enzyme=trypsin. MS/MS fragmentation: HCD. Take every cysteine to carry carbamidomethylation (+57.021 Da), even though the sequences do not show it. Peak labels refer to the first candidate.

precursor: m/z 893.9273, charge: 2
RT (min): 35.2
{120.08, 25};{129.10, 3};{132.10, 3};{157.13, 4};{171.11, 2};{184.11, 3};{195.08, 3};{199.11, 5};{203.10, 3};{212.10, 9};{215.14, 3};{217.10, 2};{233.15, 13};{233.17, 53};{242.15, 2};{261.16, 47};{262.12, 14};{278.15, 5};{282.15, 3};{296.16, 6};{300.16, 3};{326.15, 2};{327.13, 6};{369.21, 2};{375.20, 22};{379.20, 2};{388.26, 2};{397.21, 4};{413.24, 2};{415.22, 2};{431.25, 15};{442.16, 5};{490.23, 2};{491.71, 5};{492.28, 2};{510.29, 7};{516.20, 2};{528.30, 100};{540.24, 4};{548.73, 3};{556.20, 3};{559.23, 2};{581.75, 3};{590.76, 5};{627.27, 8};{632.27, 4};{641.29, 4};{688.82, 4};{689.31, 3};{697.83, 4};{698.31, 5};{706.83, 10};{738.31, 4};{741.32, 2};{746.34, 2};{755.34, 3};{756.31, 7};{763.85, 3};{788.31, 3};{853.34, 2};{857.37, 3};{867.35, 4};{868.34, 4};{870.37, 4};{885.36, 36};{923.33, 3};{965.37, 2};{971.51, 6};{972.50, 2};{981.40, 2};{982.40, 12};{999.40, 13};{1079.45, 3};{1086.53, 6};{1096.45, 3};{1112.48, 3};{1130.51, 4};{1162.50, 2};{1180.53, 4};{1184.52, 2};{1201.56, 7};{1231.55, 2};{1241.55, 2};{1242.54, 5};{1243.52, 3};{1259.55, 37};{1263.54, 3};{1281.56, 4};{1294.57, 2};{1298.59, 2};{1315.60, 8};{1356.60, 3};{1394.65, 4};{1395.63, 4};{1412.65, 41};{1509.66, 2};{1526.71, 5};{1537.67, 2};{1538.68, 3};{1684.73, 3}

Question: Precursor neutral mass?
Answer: 1785.840 Da, where the mass equals 2 times (m/z − 1.00728).

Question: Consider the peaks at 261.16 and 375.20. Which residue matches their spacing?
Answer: The distance between the peaks is 114.04, which fits the residue mass of asparagine (N), 114.04.

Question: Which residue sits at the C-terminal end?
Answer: Leucine or isoleucine (L/I).

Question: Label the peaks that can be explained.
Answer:
m/z 120.08: immonium F
m/z 132.10: y(1)
m/z 171.11: internal PT-CO
m/z 184.11: internal NP-CO
m/z 199.11: internal PT
m/z 203.10: internal TT
m/z 212.10: internal NP
m/z 215.14: y(2)-H2O
m/z 233.15: y(2)
m/z 233.17: a(2)
m/z 261.16: b(2)
m/z 262.12: internal FN
m/z 278.15: internal PPT-H2O
m/z 282.15: internal PTT-H2O
m/z 296.16: internal PPT
m/z 300.16: internal PTT
m/z 326.15: internal NPN
m/z 327.13: internal PND
m/z 375.20: b(3)
m/z 397.21: internal PPTT
m/z 413.24: y(4)-H2O
m/z 431.25: y(4)
m/z 442.16: internal PNDD
m/z 510.29: y(5)-H2O
m/z 528.30: y(5)
m/z 627.27: internal PNDDGK
m/z 697.83: y(13)-H2O 2+
m/z 698.31: y(13)-NH3 2+
m/z 706.83: y(13) 2+
m/z 755.34: y(14)-NH3 2+
m/z 763.85: y(14) 2+
m/z 971.51: y(9)
m/z 1086.53: y(10)
m/z 1130.51: b(10)
m/z 1184.52: y(11)-NH3
m/z 1201.56: y(11)
m/z 1241.55: b(11)-H2O
m/z 1242.54: b(11)-NH3
m/z 1259.55: b(11)
m/z 1315.60: y(12)
m/z 1356.60: b(12)
m/z 1394.65: y(13)-H2O
m/z 1395.63: y(13)-NH3
m/z 1412.65: y(13)
m/z 1509.66: y(14)-NH3
m/z 1526.71: y(14)
m/z 1537.67: b(14)-NH3
m/z 1538.68: b(14)-NH3 isotope

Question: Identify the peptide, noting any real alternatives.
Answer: LFNPNDDGKEEPPTTL
Probability correct: 99%

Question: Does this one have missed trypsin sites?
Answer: 1, after K9.

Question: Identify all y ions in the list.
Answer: y1, y2, y4, y5, y9, y10, y11, y12, y13 and y14.